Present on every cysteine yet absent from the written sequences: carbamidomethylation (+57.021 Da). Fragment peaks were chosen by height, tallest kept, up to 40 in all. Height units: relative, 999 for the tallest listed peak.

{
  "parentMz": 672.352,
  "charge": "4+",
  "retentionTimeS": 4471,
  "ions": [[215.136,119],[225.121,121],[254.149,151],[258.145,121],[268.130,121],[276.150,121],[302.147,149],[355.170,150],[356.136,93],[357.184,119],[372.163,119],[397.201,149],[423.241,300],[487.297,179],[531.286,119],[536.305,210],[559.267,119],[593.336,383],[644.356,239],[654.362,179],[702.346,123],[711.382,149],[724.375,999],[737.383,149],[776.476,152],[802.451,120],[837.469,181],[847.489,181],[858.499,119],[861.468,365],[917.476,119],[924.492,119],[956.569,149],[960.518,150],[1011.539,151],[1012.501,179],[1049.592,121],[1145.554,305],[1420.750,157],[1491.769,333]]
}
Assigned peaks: y2-H2O+ at 258.15 | y2+ at 276.15 | b5-H2O+ at 531.29 | y4+ at 536.31 | y5+ at 593.34 | b13-NH3++ at 702.35 | y6+ at 724.38 | b14-H2O++ at 737.38 | b7+ at 776.48 | y7+ at 837.47 | y8+ at 924.49 | y9+ at 1011.54 | b13+ at 1420.75 | b14+ at 1491.77
Candidate: KGSIYKVPSTETEALASSLMGLFEK
Match confidence: probable, 90%
PTMs: none
Chemical formula: C120H196N28O39S
Monoisotopic mass: 2685.3935 Da
Explained intensity: 44%
Bond coverage: 10 of 24
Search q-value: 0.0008
Residues the ladder does not order: K1-V7, P8-E13, L15-A16, L22-F23, E24-K25

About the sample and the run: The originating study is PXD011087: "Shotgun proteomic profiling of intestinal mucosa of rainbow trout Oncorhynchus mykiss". The sample originates from Oncorhynchus mykiss. The sample: material: posterior intestinal mucosa; treatment: mock exposure (sterile tryptic soya broth); time: 3 days post exposure; extract: FASP tryptic digest. Digestion enzyme: trypsin. Run on TripleTOF 5600.